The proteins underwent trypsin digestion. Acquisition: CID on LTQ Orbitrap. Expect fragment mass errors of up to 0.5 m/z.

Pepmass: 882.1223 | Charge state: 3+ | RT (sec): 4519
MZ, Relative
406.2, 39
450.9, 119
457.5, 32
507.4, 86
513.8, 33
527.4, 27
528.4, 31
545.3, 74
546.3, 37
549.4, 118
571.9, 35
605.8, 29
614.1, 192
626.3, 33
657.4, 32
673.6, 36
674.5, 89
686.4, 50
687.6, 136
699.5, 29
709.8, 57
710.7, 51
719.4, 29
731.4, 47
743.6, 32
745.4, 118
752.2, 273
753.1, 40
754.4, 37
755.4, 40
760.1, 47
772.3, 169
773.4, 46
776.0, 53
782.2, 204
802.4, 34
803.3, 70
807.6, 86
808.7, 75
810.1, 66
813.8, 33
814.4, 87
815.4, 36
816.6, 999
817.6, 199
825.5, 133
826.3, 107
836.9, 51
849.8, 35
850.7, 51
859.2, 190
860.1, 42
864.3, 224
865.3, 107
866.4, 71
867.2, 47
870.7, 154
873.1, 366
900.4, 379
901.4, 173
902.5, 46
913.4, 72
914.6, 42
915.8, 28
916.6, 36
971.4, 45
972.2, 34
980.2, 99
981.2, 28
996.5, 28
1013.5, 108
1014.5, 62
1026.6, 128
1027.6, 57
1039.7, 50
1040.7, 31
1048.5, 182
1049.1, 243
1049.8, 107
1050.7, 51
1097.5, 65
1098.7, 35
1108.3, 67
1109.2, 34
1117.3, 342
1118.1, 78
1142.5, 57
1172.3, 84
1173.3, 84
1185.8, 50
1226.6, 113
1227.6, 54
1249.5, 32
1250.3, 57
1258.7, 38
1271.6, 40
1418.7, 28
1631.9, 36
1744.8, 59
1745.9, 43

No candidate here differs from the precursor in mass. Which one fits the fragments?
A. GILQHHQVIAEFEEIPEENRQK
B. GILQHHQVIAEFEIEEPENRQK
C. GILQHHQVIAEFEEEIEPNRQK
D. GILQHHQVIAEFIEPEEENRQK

A.

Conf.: 99%
Explained peaks:
mz,ion
450.9,y7(2+)
507.4,y8(2+)
545.3,y4
549.4,b5 or b10(2+)
614.1,b11(2+)
674.5,y5
686.4,b6
687.6,b12(2+)
709.8,y11(2+)
745.4,y18(3+)
752.2,b13(2+)
803.3,y6
807.6,b14-18(2+)
810.1,y13(2+)
814.4,b7
815.4,b7 iso1
816.6,b14(2+)
825.5,y20(3+)
873.1,b15(2+)
900.4,y7
901.4,y7 iso1
913.4,b8
914.6,b8 iso1
980.2,y16(2+)
996.5,y8-17
1013.5,y8
1014.5,y8 iso1
1026.6,b9
1027.6,b9 iso1
1048.5,y17(2+)
1117.3,y18(2+)
1142.5,y9
1185.8,b20(2+)
1226.6,b11
1227.6,b11 iso1
1271.6,y10
1418.7,y11
1631.9,b14
1744.8,b15
1745.9,b15 iso1